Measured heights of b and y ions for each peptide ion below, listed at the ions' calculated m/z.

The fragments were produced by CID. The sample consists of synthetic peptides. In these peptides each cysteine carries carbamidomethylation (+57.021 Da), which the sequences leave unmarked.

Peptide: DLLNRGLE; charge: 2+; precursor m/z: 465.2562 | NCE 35
148.060	20	y1
229.118	51	b2
261.145	4	y2
318.166	5	y3
342.202	21	b3
351.201	33	y6++
391.730	16	b7++
407.743	3	y7++
456.245	19	b4
474.267	7	y4
588.310	75	y5
612.346	12	b5
669.368	10	b6
701.394	100	y6
782.452	80	b7

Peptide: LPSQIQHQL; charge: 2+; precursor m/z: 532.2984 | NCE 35
211.144	5	b2
260.160	5	y2
298.176	2	b3
397.219	17	y3
402.722	2	b7++
426.235	7	b4
427.230	7	y7++
466.751	78	b8++
475.756	100	y8++
525.278	6	y4
539.319	3	b5
638.362	12	y5
667.377	9	b6
766.421	3	y6
804.436	22	b7
853.453	19	y7
950.505	4	y8

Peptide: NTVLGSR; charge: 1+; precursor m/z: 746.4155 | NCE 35
216.098	21	b2
262.151	10	y2
315.166	100	b3
319.172	22	y3
428.250	43	b4
432.257	41	y4
485.272	7	b5
531.325	35	y5
572.304	17	b6
632.373	45	y6

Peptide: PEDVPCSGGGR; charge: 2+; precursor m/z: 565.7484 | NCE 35
227.103	6	b2
342.130	20	b3
346.183	3	y4
433.215	2	y5
441.198	37	b4
538.251	2	b5
593.246	2	y6
690.299	100	y7
789.367	7	y8
904.394	16	y9
1033.437	2	y10

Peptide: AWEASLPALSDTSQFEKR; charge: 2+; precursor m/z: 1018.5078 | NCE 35
387.166	5	b3
458.203	2	b4
545.235	2	b5
579.325	2	y4
641.325	2	y11++
658.320	4	b6
689.852	12	y12++
707.383	1	y5
746.394	5	y13++
789.910	5	y14++
794.416	2	y6
825.428	11	y15++
826.409	2	b8
889.950	6	y16++
895.463	16	y7
939.493	2	b9
1010.490	4	y8
1097.522	17	y9
1141.552	1	b11
1210.606	6	y10
1281.643	4	y11
1378.696	100	y12
1491.780	5	y13
1578.812	4	y14
1649.849	1	y15
1733.802	1	b16
1861.897	1	b17

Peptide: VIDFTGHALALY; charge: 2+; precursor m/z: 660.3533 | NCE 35
213.160	3	b2
295.165	29	y2
328.187	3	b3
366.202	14	y3
475.255	2	b4
477.756	2	b9++
479.286	3	y4
496.764	2	y9++
513.274	61	b10++
550.324	1	y5
554.277	2	y10++
569.816	100	b11++
576.303	3	b5
610.819	2	y11++
633.324	20	b6
687.382	1	y6
744.404	9	y7
770.383	2	b7
841.420	3	b8
845.452	7	y8
954.504	44	b9
992.520	3	y9
1025.542	100	b10
1107.547	16	y10
1138.625	42	b11

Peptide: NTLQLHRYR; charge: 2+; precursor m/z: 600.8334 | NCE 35
175.119	2	y1
216.098	3	b2
329.182	4	b3
338.182	8	y2
372.717	2	y5++
432.246	2	b7++
436.746	3	y6++
457.241	5	b4
493.288	8	y7++
494.283	3	y3
513.778	5	b8++
543.812	8	y8++
570.325	100	b5
631.342	7	y4
707.383	4	b6
744.426	3	y5
863.485	8	b7
872.485	4	y6
1026.548	10	b8

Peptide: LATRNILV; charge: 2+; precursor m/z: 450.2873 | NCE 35
185.128	5	b2
231.170	14	y2
286.176	1	b3
335.206	16	b6++
391.748	100	b7++
393.745	1	y7++
442.277	29	b4
556.320	3	b5
614.398	1	y5
669.404	37	b6
715.446	13	y6
782.488	33	b7
786.483	1	y7

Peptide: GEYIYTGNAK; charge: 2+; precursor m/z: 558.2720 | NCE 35
187.071	5	b2
218.150	1	y2
332.193	4	y3
350.135	33	b3
389.214	19	y4
463.219	42	b4
465.240	49	y8++
490.262	27	y5
626.282	15	b5
653.325	100	y6
727.330	14	b6
766.409	35	y7
784.351	3	b7
898.394	3	b8
929.473	27	y8
969.431	2	b9

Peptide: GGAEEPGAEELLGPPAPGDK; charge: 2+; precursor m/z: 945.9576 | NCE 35
416.214	37	y4
444.173	7	b5
487.251	2	y5
541.225	1	b6
584.304	5	y6
598.247	2	b7
669.284	9	b8
681.357	65	y7
724.375	96	y15++
738.378	100	y8
788.896	11	y16++
798.326	8	b9
851.462	27	y9
853.418	4	y17++
888.936	3	y18++
927.369	7	b10
964.546	11	y10
1040.453	15	b11
1093.589	15	y11
1153.537	61	b12
1210.559	46	b13
1222.631	18	y12
1293.668	4	y13
1307.611	2	b14
1350.690	5	y14
1447.743	76	y15
1475.701	35	b16
1576.785	3	y16
1744.802	4	b19

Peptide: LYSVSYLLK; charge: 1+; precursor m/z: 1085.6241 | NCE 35
364.187	44	b3
373.281	36	y3
463.255	15	b4
536.344	54	y4
550.287	18	b5
623.376	100	y5
713.350	26	b6
722.445	36	y6
809.477	77	y7
826.435	38	b7
939.519	26	b8
972.540	13	y8

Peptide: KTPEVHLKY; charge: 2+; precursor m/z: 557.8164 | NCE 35
182.081	3	y1
230.150	15	b2
310.176	15	y2
346.690	2	b6++
394.719	4	y6++
403.232	6	b7++
423.260	8	y3
443.245	15	y7++
456.245	4	b4
467.279	88	b8++
493.769	15	y8++
659.388	10	y5
692.373	11	b6
788.430	8	y6
805.457	25	b7
885.483	100	y7
933.552	3	b8
986.531	32	y8

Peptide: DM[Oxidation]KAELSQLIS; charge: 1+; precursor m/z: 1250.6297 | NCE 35
462.202	2	b4
591.244	4	b5
704.328	13	b6
791.360	6	b7
860.472	1	y8
919.419	12	b8
988.567	5	y9
1032.503	37	b9
1135.603	37	y10
1145.587	100	b10